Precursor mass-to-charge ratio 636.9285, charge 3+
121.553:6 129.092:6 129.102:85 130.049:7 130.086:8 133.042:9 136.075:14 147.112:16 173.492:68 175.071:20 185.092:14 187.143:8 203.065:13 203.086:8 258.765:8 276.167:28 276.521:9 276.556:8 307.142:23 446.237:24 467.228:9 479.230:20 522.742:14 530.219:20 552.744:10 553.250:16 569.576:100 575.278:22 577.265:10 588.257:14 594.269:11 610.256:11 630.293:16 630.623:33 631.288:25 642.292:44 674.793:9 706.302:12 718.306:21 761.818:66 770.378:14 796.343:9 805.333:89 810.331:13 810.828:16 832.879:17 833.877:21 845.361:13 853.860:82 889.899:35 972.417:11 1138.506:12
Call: DSPSSSEDREEDEPSSR
Conf.: secure
PTMs: none
Calculated mass: 1907.7617 Da
Matched intensity: 42%
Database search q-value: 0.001
Neutral mass: 1907.764 Da
Residues the ladder does not order: D1-S2, R9-D12, P14-R17
Annotation:
mz,ion
446.237,y4
575.278,y5
552.744,y9++
610.256,y10++
674.793,y11++
718.306,y12++
761.818,y13++
805.333,y14++
853.860,y15++
569.576,y15+++
203.065,b2
796.343,y14-H2O++
845.361,y15-NH3++
175.071,a2
530.219,internal EDRE

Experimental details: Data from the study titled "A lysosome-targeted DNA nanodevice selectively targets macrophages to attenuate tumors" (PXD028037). The specimen is from Mus musculus. Cleaved with trypsin. Spectra from Orbitrap Fusion Lumos, fragmentation method HCD.